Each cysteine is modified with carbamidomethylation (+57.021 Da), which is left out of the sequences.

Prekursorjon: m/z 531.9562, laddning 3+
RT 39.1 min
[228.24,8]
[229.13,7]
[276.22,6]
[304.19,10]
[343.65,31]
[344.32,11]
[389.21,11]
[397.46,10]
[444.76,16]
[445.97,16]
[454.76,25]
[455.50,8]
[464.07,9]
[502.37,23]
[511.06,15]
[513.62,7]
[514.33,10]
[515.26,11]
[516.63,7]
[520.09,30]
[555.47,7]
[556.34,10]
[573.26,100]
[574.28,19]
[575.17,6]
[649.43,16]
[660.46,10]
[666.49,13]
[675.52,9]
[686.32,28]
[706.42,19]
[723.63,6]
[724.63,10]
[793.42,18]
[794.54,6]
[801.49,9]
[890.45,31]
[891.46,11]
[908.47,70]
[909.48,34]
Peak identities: 276.22: y2 +EK; 389.21: y3 +L; 502.37: y4 +I; 649.43: y5 +F; 706.42: y6 +G; 793.42: y7 +S; 397.46: y7++; 908.47: y8 +N[+0.9840]; 454.76: y8++; 675.52: y12++; 573.26: b5; 686.32: b6 +I; 343.65: b6++; 801.49: b7 +N[+0.9840]; 444.76: b8++ +S; 724.63: b13++; 666.49: y12-H2O++; 556.34: b5-NH3; 574.28: b5 isotope; 794.54: y7 isotope; 909.48: y8 isotope
First choice: MLTNLIN[+0.9840]SGFILEK
Match confidence: 99%
Other possibilities: n/a
Molecular formula: C72H120N16O22S; Error: -1.0 ppm; Share of listed intensity explained: 69%; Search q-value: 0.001; Protein: Glutamine synthetase (glnA1, P9WN39); Precursor neutral mass: 1592.847 Da; Residues the ladder does not order: M1-L2, T3-L5

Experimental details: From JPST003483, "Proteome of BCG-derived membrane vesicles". The sample derives from Mycobacterium tuberculosis variant bovis BCG. Recorded for this sample: strain: BCG; material: membrane vesicles; extract: SDS-PAGE in-gel tryptic digest. The proteins had been digested by trypsin. For these measurements the instrument was LTQ Orbitrap Velos Pro. Fragment m/z values are accurate only to about 0.5.